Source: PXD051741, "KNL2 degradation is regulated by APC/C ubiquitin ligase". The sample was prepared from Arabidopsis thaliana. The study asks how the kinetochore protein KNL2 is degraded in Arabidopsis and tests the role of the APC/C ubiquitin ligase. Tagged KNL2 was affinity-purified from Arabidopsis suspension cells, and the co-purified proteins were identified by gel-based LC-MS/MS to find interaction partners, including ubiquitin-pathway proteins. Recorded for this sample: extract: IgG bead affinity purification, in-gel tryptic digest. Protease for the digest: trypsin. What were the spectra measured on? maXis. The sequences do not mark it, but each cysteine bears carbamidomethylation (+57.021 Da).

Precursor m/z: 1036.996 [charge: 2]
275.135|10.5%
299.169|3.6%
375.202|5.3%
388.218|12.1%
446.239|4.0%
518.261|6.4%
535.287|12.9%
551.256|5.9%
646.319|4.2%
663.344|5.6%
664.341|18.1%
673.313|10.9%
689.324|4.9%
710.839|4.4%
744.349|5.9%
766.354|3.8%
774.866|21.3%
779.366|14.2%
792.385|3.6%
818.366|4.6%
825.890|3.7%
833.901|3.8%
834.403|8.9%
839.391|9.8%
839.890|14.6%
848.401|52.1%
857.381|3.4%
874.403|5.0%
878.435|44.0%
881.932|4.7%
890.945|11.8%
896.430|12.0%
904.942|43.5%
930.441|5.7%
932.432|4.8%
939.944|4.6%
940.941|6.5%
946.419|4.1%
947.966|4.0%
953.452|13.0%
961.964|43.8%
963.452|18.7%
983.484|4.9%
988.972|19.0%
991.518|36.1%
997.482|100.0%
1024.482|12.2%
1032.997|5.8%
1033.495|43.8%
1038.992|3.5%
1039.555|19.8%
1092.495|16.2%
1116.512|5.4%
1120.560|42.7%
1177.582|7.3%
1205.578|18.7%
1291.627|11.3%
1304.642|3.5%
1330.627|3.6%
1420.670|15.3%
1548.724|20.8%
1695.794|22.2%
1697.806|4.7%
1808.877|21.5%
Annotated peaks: 673.313 is y6, 744.349 is y7
Candidate: SEEAVEIVTEELAPEEGNK
Estimated probability: 60%
Not ruled out: QPEAANVEGGSTSQEERKR (confidence 10%)